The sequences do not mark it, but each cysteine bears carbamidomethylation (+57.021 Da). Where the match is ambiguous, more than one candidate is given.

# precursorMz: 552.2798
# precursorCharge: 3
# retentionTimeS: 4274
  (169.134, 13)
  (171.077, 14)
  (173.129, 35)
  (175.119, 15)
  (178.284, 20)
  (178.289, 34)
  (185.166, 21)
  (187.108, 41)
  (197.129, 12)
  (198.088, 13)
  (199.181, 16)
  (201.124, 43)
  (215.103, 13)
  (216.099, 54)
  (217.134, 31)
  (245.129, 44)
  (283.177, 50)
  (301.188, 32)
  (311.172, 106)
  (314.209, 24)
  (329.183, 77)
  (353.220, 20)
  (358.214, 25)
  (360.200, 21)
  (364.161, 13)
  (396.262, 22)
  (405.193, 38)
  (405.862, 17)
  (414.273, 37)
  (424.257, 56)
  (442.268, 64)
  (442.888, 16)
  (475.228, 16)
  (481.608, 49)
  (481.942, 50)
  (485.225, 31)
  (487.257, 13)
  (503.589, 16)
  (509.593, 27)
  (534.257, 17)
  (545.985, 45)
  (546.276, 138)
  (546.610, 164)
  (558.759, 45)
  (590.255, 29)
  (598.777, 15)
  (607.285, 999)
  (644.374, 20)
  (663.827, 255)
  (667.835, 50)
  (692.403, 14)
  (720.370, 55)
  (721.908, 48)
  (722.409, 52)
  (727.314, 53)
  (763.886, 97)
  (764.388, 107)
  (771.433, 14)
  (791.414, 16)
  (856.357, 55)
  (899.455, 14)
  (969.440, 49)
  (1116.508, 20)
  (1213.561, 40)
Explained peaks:
* 175.12 = y1
* 360.20 = y3
* 475.23 = y4
* 590.26 = y5
* 727.31 = y6
* 364.16 = y6++
* 856.36 = y7
* 969.44 = y8
* 485.23 = y8++
* 1116.51 = y9
* 558.76 = y9++
* 1213.56 = y10
* 607.29 = y10++
* 663.83 = y11++
* 720.37 = y12++
* 763.89 = y13++
* 509.59 = y13+++
* 216.10 = b3
* 329.18 = b4
* 442.27 = b5
* 598.78 = y10-NH3++
* 198.09 = b3-H2O
* 311.17 = b4-H2O
* 424.26 = b5-H2O
* 301.19 = a4
* 414.27 = a5
* 546.28 = prec-H2O+++
* 173.13 = internal SL-CO
* 201.12 = internal SL
* 217.13 = internal PF-CO
* 245.13 = internal PF
* 314.21 = internal SLI
* 358.21 = internal IPF
* 487.26 = internal PFLE
* 546.61 = prec-H2O+++ M+1
* 764.39 = y13++ M+1
Assignment: GASLIPFLEHDDANR
Confidence: 0.99
PTMs: none
Calculated monoisotopic mass: 1653.8111 Da
Precursor error: +3.9 ppm
Share of listed intensity explained: 79%
Cleavages seen: 12 of 14
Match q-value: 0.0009
Protein match: DNA-directed RNA polymerase subunit beta (rpoB, P0A8V4)
Residues: 664-678
Peptide ends: one end was not made by the enzyme
Residues whose order the peaks leave open: G1-A2, A13-N14

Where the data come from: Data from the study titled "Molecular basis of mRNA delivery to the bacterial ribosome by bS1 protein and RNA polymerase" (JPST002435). Biological source: Escherichia coli. The sample: fraction: peptide SEC fraction 10. The sample was digested using trypsin. MS2 spectra: HCD, acquired on Orbitrap Fusion Lumos.